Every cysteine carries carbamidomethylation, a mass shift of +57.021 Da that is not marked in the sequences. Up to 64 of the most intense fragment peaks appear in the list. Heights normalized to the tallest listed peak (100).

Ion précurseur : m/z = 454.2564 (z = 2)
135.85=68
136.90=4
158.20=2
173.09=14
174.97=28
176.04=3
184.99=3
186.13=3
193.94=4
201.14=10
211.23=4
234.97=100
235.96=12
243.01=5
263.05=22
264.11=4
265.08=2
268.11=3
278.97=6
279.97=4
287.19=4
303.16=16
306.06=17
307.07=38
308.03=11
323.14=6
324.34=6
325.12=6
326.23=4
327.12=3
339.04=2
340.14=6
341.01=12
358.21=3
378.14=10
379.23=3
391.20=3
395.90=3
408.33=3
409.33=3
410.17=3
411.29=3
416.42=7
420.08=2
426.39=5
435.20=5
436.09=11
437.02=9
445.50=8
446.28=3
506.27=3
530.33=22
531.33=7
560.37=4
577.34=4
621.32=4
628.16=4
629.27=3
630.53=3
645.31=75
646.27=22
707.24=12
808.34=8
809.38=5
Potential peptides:
#1 VYDNLKR [99%]
Modifications: none | Calculated mass: 906.4923 Da | Precursor mass error: +6.5 ppm | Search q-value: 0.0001 | Protein's organism: Escherichia coli | Neutral mass: 906.498 Da
Peak assignments: 135.85 imm(Y), 174.97 y(1), 234.97 a(2), 263.05 b(2), 303.16 y(2), 378.14 b(3), 379.23 b(3) 13C, 445.50 precursor-H2O++, 530.33 y(4), 531.33 y(4) 13C, 645.31 y(5), 646.27 y(5) 13C, 808.34 y(6), 809.38 y(6) 13C

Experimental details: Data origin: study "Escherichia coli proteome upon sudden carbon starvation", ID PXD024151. The sample was obtained from Escherichia coli. Experimental condition: material: cells. Enzyme used for proteolysis: trypsin. Run on LTQ Orbitrap Elite, fragmented with CID. Fragment masses are of low resolution, good to about 0.5 m/z.